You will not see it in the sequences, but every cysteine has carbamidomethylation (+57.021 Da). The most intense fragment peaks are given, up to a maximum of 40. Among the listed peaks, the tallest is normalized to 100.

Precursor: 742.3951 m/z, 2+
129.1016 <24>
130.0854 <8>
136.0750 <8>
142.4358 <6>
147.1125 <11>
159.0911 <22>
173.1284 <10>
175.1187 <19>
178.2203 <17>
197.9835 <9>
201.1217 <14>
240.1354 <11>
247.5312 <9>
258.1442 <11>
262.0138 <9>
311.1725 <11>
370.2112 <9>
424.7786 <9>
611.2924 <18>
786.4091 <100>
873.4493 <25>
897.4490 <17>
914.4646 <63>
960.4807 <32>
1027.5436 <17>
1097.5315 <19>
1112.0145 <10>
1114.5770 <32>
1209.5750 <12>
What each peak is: 175.1187 is y1 | 370.2112 is b4 | 786.4091 is y7 | 897.4490 is y8-NH3 | 914.4646 is y8 | 1027.5436 is y9 | 1114.5770 is y10
ID: LGAQSIQPTANLDR (confidence 0.90)
Calculated monoisotopic mass: 1482.7791 Da; Bond coverage: 5 of 13; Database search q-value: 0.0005; Protein: Protein-tyrosine kinase 2-beta (PTK2B, Q14289); Residues: 862-875; Residues the ladder does not order: L1-Q4, P8-D13
Probably co-isolated: VTWHSPCEVLQK (2+, m/z 742.37): 147.1125 is y1 | 201.1217 is b2 | 611.2924 is b5 | 873.4493 is y7 | 960.4807 is y8 | 1097.5315 is y9 | 1209.5750 is b10

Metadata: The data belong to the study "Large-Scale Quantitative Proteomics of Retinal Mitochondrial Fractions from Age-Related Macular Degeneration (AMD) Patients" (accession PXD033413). Sample origin: Homo sapiens. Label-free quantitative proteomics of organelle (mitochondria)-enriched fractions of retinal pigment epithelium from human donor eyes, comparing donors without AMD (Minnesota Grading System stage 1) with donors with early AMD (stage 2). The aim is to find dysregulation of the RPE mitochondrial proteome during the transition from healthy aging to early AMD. Recorded for this sample: material: retinal pigment epithelium, organelle-enriched fraction; clinical group: early AMD (Minnesota Grading System stage 2). Cleaved with trypsin. Recorded on Orbitrap Fusion Lumos.